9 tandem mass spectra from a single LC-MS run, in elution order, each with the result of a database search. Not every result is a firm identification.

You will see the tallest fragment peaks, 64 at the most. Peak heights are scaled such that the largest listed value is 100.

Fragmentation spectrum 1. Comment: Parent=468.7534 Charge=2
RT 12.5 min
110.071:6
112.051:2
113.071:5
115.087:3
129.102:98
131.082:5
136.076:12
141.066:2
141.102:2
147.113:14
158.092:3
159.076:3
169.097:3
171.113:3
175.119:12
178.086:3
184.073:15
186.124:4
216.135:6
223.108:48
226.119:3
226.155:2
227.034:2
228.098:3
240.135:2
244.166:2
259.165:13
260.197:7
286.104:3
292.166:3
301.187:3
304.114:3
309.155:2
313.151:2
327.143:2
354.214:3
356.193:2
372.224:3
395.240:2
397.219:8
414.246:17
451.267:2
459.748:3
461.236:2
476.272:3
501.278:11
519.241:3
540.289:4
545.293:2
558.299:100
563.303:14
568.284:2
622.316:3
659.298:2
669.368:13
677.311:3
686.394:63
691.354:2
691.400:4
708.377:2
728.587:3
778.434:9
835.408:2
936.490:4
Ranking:
1. GTSKSSELK (prob. 0.90)
Fragment assignments: y1 147.113 | y2 260.197 | y4 476.272 | y5 563.303 | y6 691.400 | y7 778.434 | b2 159.076 | b5 461.236 | b7 677.311 | y1-H2O 129.102 | y5-H2O 545.293 | b2-H2O 141.066 | b3-H2O 228.098 | b4-H2O 356.193 | b7-H2O 659.298 | a2 131.082 | parent-H2O²⁺ 459.748
Probably mixed in: SYKGSPAAR, 2+, precursor 468.75. Ions: y1 175.119 | y4 414.246 | y5 501.278 | y6 558.299 | y7 686.394

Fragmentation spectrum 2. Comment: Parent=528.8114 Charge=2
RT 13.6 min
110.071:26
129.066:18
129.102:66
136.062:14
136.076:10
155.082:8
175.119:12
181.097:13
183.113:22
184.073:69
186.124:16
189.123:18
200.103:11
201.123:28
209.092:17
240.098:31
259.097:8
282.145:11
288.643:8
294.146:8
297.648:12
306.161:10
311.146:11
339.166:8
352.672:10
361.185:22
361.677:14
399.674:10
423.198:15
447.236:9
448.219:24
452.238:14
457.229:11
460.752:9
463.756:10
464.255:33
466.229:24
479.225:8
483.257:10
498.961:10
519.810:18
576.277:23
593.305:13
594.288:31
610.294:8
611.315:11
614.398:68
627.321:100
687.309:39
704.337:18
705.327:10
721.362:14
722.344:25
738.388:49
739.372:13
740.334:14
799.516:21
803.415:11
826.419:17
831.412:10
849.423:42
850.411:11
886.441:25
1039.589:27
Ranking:
1. QEGKPKRTL (prob. 0.90)
Fragment assignments: y5 614.398 | y7 799.516 | b2-H2O 240.098 | parent-H2O²⁺ 519.810

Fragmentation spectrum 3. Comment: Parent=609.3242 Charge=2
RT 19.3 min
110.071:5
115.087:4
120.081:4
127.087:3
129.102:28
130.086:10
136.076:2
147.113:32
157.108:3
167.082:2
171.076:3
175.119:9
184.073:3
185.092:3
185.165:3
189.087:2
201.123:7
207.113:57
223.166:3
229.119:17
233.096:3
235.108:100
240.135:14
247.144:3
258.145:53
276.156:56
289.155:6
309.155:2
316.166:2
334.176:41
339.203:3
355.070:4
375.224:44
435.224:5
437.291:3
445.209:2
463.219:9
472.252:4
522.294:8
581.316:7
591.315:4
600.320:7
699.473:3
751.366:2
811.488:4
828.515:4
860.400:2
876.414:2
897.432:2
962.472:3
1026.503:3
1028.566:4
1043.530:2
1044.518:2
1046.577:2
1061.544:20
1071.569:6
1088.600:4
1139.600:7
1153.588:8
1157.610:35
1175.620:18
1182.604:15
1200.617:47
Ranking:
1. EMEERRIVR (prob. 0.90)
Fragment assignments: y1 175.119 | y5 699.473 | y6 828.515 | y8 1088.600 | b8 1043.530 | y1-H2O 157.108 | y6-NH3 811.488 | y8-NH3 1071.569 | b8-NH3 1026.503 | a2 233.096 | parent-H2O²⁺ 600.320

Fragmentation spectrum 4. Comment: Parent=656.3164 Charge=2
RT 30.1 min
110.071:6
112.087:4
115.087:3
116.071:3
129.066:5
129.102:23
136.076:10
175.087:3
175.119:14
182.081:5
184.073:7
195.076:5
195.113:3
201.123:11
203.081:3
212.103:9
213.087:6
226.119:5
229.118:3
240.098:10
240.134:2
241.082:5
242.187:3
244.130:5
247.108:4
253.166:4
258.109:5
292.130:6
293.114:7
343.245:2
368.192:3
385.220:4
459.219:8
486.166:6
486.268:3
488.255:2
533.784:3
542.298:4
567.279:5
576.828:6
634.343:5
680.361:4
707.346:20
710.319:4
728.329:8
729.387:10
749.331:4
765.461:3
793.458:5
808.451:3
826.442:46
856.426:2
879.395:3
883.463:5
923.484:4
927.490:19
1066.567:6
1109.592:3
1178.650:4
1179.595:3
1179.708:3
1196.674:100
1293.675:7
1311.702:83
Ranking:
1. QEMDKLKEQY (prob. 0.90)
Fragment assignments: y1 182.081 | y4 567.279 | y5 680.361 | y6 808.451 | y7 923.484 | b2 258.109 | y2-H2O 292.130 | y2-NH3 293.114 | b2-H2O 240.098 | b2-NH3 241.082 | b4-H2O 486.166 | b6-NH3 728.329 | b7-NH3 856.426 | immonium Y 136.076
Probably mixed in: DIRTPPLQSER, 2+, precursor 656.35. Ions: y1 175.119 | b2 229.118 | b3 385.220 | b4 486.268 | y6 729.387 | b7 793.458 | y7 826.442 | y8 927.490 | y10 1196.674

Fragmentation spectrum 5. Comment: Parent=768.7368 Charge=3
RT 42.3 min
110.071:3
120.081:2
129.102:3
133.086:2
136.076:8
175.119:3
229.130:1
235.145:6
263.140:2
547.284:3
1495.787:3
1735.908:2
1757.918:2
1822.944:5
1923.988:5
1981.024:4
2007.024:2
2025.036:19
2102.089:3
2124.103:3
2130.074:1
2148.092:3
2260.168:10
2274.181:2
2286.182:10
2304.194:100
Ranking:
1. YVTTSTRTYSLGSALRPSTSR (prob. 0.60)
Fragment assignments: y1 175.119 | y5 547.284 | y14 1495.787 | b2 263.140 | b16 1757.918 | b20 2130.074 | y16-NH3 1735.908 | y17-NH3 1822.944 | y20-NH3 2124.103 | b18-H2O 1923.988 | b19-H2O 2025.036 | a2 235.145 | a20 2102.089 | parent 2304.194 | immonium Y 136.076

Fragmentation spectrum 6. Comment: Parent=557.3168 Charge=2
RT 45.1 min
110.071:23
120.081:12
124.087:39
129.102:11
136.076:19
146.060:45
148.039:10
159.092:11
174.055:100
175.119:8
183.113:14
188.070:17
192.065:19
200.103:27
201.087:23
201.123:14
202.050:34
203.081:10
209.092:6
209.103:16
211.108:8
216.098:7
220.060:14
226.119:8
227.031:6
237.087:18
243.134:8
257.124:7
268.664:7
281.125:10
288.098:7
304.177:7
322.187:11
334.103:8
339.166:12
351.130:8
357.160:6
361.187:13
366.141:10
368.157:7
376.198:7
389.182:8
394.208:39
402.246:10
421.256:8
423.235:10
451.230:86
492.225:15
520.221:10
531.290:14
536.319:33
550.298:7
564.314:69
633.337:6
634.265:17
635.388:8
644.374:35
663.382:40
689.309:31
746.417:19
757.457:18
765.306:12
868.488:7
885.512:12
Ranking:
1. EVQILEVQR (prob. 0.90)
Fragment assignments: y1 175.119 | y3 402.246 | y4 531.290 | y5 644.374 | y6 757.457 | y7 885.512 | y7-NH3 868.488 | b2-H2O 211.108 | b3-H2O 339.166 | a2 201.123

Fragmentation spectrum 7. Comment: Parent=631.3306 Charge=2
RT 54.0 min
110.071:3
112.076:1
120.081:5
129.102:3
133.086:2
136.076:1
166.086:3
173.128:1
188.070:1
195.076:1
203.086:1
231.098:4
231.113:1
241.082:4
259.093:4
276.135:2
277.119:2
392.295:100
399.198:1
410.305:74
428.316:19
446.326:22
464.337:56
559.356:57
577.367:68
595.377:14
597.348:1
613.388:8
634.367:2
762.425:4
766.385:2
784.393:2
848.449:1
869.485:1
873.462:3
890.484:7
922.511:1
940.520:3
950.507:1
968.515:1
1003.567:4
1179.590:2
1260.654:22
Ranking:
1. EEIQQRLAQF (prob. 0.90)
Fragment assignments: y1 166.086 | y5 634.367 | y6 762.425 | y7 890.484 | y8 1003.567 | b2 259.093 | b6 784.393 | b8 968.515 | y2-H2O 276.135 | y2-NH3 277.119 | y7-NH3 873.462 | b2-H2O 241.082 | b6-H2O 766.385 | b8-H2O 950.507 | a2 231.098 | a8 940.520 | immonium F 120.081

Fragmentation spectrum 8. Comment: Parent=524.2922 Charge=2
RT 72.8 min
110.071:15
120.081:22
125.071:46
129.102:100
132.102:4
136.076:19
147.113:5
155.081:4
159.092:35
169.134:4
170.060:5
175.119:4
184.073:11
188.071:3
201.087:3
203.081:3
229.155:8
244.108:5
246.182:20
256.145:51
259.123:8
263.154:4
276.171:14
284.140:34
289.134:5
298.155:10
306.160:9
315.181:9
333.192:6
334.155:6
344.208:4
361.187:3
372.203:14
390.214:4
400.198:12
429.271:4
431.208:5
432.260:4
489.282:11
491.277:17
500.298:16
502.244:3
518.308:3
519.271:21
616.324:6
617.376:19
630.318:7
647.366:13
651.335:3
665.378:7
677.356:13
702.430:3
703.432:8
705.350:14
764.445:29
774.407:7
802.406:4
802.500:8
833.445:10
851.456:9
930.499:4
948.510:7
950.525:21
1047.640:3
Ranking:
1. PWFKGWKV (prob. 0.99)
Fragment assignments: y2 246.182 | y3 432.260 | y4 489.282 | y5 617.376 | y6 764.445 | y7 950.525 | b2 284.140 | b3 431.208 | b5 616.324 | b6 802.406 | b7 930.499 | y2-NH3 229.155 | a2 256.145 | a6 774.407 | internal-FKG 333.192 | internal-KGW 372.203 | internal-KGWK 500.298 | internal-WFKG 519.271 | immonium F 120.081 | immonium W 159.092

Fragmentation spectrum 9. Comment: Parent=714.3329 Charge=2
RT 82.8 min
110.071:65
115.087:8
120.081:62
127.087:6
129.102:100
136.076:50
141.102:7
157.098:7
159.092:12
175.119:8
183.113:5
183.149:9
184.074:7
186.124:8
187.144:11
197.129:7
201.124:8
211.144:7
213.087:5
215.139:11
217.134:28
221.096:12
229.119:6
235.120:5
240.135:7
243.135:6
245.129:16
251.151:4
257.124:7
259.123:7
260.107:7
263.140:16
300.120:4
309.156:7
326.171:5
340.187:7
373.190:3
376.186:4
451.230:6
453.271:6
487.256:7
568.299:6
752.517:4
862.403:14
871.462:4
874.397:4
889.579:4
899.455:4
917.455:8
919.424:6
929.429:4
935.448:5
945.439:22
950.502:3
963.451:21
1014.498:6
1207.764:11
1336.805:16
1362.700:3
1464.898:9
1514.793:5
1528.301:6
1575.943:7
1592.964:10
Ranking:
1. FPLELDM(+15.99)TPFMA (prob. 0.90)
Fragment assignments: y2 221.096 | b2 245.129 | b4 487.256 | b7 862.403 | b8 963.451 | b8-CH4SO 899.455 | b8-H2O 945.439 | a2 217.134 | internal-PLE 340.187 | internal-PLEL 453.271 | internal-PLELD 568.299 | immonium F 120.081

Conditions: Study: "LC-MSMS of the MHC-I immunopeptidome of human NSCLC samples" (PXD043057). Sample source (organism): Homo sapiens. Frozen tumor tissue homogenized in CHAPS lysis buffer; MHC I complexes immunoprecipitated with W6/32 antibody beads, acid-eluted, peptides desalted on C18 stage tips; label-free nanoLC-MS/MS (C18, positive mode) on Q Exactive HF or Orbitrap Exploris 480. Conditions of this sample: material: lung tumor tissue; clinical group: non-small cell lung carcinoma; extract: MHC class I immunoprecipitation (W6/32), eluted peptides. No digest: the peptides were measured without adding a protease.